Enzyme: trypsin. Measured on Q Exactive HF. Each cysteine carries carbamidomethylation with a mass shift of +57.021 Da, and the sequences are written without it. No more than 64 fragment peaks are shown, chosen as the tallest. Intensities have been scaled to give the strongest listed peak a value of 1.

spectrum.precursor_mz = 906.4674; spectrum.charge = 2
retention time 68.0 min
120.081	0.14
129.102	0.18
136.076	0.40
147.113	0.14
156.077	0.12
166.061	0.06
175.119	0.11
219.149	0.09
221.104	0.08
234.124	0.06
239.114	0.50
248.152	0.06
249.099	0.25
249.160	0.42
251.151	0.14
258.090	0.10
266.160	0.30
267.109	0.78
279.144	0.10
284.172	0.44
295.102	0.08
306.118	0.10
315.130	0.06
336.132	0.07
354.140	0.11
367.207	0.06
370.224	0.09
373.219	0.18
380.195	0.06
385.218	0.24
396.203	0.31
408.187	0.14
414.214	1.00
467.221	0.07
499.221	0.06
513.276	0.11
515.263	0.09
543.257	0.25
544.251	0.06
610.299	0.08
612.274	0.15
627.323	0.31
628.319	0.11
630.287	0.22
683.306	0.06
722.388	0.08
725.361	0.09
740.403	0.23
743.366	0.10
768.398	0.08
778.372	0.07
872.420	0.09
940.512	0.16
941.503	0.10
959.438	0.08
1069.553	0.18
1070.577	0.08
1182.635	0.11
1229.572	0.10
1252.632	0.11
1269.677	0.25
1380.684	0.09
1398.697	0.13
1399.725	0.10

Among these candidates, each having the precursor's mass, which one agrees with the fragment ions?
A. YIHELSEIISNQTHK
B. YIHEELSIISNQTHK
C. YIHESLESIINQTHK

(C)
Matches (b and y ions) = 14 for A, 12 for B and 18 for C.

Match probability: 0.99
Peak annotations:
147.113	y1
284.172	y2
385.218	y3
513.276	y4
627.323	y5
740.403	y6
940.512	y8
1069.553	y9
1182.635	y10
1269.677	y11
1398.697	y12
768.398	y13 2+
414.214	b3
543.257	b4
630.287	b5
743.366	b6
872.420	b7
959.438	b8
129.102	y1-H2O
266.160	y2-H2O
367.207	y3-H2O
610.299	y5-NH3
722.388	y6-H2O
1252.632	y11-NH3
396.203	b3-H2O
612.274	b5-H2O
725.361	b6-H2O
249.160	a2
515.263	a4
221.104	int(TH-H2O)
239.114	int(TH)
249.099	int(HE-H2O)
251.151	int(IH)
267.109	int(HE)
336.132	int(HES-H2O)
354.140	int(HES)
380.195	int(IHE)
467.221	int(IHES)
136.076	imm Y